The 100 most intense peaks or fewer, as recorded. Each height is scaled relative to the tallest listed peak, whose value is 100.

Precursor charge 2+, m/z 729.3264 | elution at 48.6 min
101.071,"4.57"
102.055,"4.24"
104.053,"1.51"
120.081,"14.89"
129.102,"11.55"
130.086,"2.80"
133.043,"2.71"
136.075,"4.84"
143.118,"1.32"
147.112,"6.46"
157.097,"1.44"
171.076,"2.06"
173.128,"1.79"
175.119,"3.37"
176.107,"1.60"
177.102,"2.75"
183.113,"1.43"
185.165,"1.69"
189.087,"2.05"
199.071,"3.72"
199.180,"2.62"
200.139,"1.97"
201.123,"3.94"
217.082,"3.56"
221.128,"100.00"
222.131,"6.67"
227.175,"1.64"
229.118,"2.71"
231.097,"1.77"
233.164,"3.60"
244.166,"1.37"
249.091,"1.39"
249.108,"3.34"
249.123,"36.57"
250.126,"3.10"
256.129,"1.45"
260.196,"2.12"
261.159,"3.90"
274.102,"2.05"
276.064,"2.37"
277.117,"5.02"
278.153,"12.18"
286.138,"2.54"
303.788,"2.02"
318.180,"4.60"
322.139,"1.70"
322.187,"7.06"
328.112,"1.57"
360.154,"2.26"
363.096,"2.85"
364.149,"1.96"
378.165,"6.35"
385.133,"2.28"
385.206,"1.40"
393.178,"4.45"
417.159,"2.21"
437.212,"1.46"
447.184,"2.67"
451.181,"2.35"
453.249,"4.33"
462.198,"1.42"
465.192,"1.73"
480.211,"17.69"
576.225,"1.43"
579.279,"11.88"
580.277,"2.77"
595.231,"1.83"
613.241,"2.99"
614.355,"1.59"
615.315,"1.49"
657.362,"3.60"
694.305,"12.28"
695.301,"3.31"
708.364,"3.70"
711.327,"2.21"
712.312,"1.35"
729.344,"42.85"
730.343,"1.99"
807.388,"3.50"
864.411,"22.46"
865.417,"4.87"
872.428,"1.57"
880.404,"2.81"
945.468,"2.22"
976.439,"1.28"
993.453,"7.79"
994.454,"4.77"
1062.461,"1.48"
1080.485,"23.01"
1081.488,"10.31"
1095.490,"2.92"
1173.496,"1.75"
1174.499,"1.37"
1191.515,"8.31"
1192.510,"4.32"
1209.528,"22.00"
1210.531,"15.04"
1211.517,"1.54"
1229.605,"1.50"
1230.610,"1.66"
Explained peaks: y_1 = 147.112 | y_2 = 278.153 | y_3 = 393.178 | y_4 = 480.211 | y_5 = 579.279 | y_6 = 694.305 | y_7 = 807.388 | y_8 = 864.411 | y_9 = 993.453 | y_10 = 1080.485 | y_11 = 1209.528 | b_2 = 249.123 | b_3 = 378.165 | b_4 = 465.192 | y_1-H2O = 129.102 | y_1-NH3 = 130.086 | y_4-H2O = 462.198 | y_11-H2O = 1191.515 | b_3-H2O = 360.154 | b_4-H2O = 447.184 | b_5-H2O = 576.225 | a_2 = 221.128 | int. ES-CO = 189.087 | int. ES-H2O = 199.071 | int. LD-CO = 201.123 | int. ES = 217.082 | int. LD = 229.118 | int. SEG = 274.102 | int. FE = 277.117 | int. GLD = 286.138 | int. GLDV = 385.206 | int. DVSD = 417.159 | Imm-E = 102.055 | Imm-M = 104.053 | Imm-F = 120.081 | a_2 13C = 222.131 | b_2 13C = 250.126 | y_5 13C = 580.277 | y_8 13C = 865.417 | y_10 13C = 1081.488 | y_11-H2O 13C = 1192.510
ID: TFESEGLDVSDMK
Probability correct: 99%
Lower-ranked matches: n/a
Monoisotopic mass: 1456.6392 Da | Error: -0.6 ppm | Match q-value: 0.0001 | Protein: Uncharacterized protein LOC116293368 (LOC116293368, A0A6P8HNP7)
Probably co-isolated: TFDTNGDGTIDFR (2+), giving y_1 = 175.119 | y_2 = 322.187 | b_3 = 364.149 | y_3 = 437.212 | y_6 = 708.364 | y_9 = 994.454 | y_11 = 1210.531

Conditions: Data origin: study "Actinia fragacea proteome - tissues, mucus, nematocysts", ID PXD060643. The biological source of the sample is Actinia fragacea. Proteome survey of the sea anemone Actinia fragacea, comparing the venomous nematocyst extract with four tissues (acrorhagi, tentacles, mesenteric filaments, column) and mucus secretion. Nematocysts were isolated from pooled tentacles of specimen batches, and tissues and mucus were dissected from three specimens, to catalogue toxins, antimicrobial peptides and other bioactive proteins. Sample conditions: material: nematocysts; extract: SDT buffer protein extract, trypsin digest. Peptides were generated by digestion with trypsin. Note that the instrument was Q Exactive HF.